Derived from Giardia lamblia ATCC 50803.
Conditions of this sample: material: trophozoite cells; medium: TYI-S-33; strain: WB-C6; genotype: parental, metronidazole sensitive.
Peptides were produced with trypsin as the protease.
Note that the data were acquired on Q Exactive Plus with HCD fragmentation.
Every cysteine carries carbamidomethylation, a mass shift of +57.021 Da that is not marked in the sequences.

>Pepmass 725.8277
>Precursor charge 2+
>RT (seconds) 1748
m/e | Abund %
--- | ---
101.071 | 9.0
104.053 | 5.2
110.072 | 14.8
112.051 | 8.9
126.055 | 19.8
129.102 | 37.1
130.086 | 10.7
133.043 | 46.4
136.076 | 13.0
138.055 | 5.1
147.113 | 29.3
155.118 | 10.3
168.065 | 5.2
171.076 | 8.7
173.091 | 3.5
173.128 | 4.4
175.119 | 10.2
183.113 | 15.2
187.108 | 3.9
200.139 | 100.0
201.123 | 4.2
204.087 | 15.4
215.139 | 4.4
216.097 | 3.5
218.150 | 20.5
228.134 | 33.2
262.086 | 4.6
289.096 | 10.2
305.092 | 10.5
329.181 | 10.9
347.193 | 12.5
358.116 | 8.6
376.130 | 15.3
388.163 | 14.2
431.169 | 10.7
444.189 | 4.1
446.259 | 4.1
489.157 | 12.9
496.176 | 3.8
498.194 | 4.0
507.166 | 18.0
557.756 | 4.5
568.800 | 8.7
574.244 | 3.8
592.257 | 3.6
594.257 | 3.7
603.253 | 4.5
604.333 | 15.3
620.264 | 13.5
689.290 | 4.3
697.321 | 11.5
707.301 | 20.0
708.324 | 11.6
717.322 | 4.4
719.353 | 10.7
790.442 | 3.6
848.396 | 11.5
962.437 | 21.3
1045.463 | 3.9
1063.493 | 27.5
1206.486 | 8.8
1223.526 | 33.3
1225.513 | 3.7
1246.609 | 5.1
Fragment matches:
y1 +K: 147.113
y2 +A: 218.150
y3 +E: 347.193
y4 +V: 446.259
y6 +GT: 604.333
y7 +D: 719.353
y8 +E: 848.396
y9 +N: 962.437
y10 +T: 1063.493
y11 +C: 1223.526
b2 +NL: 228.134
b3 +C: 388.163
b5 +TN: 603.253
y1-H2O: 129.102
y1-NH3: 130.086
y2-NH3: 201.123
y3-H2O: 329.181
y10-H2O: 1045.463
y11-NH3: 1206.486
a2: 200.139
precursor-NH3++: 717.322
internal-TN: 216.097
internal-CT: 262.086
internal-CTN-H2O: 358.116
internal-CTN: 376.130
Imm-C(cam): 133.043
Likeliest peptide: NLCTNEDGTVEAK (confidence 99%)
PTMs: only the fixed ones; Molecular formula: C57H95N17O25S; Calculated mass: 1449.6406 Da; Intensity explained: 60%; Bonds covered: 10 of 12; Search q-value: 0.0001; Order taken from the database: N1-L2, G8-T9